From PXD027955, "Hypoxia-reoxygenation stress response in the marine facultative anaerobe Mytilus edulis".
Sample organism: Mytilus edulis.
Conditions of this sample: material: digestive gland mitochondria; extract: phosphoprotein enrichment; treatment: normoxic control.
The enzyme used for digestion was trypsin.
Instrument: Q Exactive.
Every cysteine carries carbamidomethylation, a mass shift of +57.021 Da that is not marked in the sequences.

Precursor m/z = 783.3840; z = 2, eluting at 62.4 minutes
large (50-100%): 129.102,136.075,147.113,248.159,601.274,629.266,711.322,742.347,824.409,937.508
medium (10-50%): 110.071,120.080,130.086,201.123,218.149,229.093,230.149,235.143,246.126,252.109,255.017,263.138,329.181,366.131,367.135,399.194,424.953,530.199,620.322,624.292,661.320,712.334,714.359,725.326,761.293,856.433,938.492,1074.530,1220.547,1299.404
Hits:
1. VYDNHILSYDQAK | 99%
Mods: none | Chemical formula: C70H104N18O23 | Precursor mass error: +0.8 ppm | Share of listed intensity explained: 79% | Protein's organism: Mytilus edulis | Observed mass: 1564.753 Da | Stretches of unproven order: V1-Y2, D3-H5, Y9-D10
Fragment matches:
824.409 y7
129.102 y1-18
629.266 b5
147.113 y1
711.322 y6
601.274 a5
937.508 y8
136.075 imm. Y
742.347 b6
235.143 a2
110.071 imm. H
130.086 y1-17
367.135 int DNH
329.181 y3-17
714.359 a6
530.199 int YDNH
252.109 int NH
1220.547 b10
725.326 b6-17
263.138 b2
366.131 int SYD
218.149 y2
624.292 y5
201.123 y2-17